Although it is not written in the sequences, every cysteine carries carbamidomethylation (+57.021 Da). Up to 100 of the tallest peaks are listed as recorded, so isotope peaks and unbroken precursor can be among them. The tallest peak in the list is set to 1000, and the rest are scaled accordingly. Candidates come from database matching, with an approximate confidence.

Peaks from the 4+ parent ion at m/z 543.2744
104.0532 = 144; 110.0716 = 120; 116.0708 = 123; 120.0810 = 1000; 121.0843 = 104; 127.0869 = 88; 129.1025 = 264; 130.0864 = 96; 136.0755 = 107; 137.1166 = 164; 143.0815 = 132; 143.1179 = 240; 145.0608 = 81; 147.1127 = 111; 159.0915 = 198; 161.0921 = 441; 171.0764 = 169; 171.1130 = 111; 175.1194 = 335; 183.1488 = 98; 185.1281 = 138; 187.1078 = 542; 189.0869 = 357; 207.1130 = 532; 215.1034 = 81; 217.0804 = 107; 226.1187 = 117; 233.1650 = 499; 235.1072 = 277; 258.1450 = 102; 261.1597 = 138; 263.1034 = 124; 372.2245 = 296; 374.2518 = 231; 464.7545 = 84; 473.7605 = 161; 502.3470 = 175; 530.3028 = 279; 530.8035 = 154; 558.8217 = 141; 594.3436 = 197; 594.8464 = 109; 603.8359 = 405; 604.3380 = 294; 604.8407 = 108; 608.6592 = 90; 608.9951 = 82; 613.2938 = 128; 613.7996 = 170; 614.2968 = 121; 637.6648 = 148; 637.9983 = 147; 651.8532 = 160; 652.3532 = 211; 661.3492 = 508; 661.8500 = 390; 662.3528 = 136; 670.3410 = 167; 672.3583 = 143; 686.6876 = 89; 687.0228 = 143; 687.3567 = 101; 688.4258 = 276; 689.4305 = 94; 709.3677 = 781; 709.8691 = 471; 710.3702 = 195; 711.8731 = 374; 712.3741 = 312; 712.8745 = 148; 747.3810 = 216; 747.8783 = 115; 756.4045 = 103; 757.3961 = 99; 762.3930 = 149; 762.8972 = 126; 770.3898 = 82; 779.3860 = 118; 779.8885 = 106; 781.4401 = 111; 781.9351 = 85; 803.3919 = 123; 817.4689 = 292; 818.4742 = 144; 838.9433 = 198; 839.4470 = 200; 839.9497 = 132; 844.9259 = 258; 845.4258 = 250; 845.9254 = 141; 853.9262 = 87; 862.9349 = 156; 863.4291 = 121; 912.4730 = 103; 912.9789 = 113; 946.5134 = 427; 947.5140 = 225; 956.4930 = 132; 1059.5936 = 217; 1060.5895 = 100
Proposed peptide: TSSGLGGSTTDFLEEWKAKR - 99%
Error: -0.8 ppm
Intensity explained: 52%
Bond coverage: 13 of 19
Protein's organism: Homo sapiens
Precursor neutral mass: 2169.068 Da
Residues whose order the peaks leave open: T1-S2, S3-L5, G6-S8, A18-K19
Marked peaks: 175.1194 -> y1, 374.2518 -> y3, 502.3470 -> y4, 688.4258 -> y5, 817.4689 -> y6, 946.5134 -> y7, 473.7605 -> y7²⁺, 1059.5936 -> y8, 530.3028 -> y8²⁺, 603.8359 -> y9²⁺, 661.3492 -> y10²⁺, 711.8731 -> y11²⁺, 762.3930 -> y12²⁺, 862.9349 -> y15²⁺, 189.0869 -> b2, 464.7545 -> y7-H2O²⁺, 853.9262 -> y15-H2O²⁺, 171.0764 -> b2-H2O, 161.0921 -> a2, 143.1179 -> GL-CO internal, 145.0608 -> SG internal, 171.1130 -> GL internal, 217.0804 -> TD internal, 233.1650 -> FL-CO internal, 235.1072 -> DF-CO internal, 258.1450 -> SGL internal, 261.1597 -> FL internal, 263.1034 -> DF internal, 120.0810 -> imm. F, 159.0915 -> imm. W, 121.0843 -> imm. F isotope, 530.8035 -> y8²⁺ isotope, 604.3380 -> y9²⁺ isotope, 604.8407 -> y9²⁺ 2nd isotope, 661.8500 -> y10²⁺ isotope, 662.3528 -> y10²⁺ 2nd isotope, 689.4305 -> y5 isotope, 712.3741 -> y11²⁺ isotope, 712.8745 -> y11²⁺ 2nd isotope, 762.8972 -> y12²⁺ isotope, 818.4742 -> y6 isotope, 863.4291 -> y15²⁺ isotope, 947.5140 -> y7 isotope, 1060.5895 -> y8 isotope

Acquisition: Derived from Homo sapiens. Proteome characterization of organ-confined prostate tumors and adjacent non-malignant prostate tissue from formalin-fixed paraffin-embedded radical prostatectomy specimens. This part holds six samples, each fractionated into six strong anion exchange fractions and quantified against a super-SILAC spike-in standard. Recorded for this sample: material: prostate tissue, FFPE radical prostatectomy; extract: whole cell protein extract, FASP digest; method: super-SILAC spike-in, SAX fractionation, Q Exactive. Digestion of the proteins employed trypsin. Acquired with HCD fragmentation.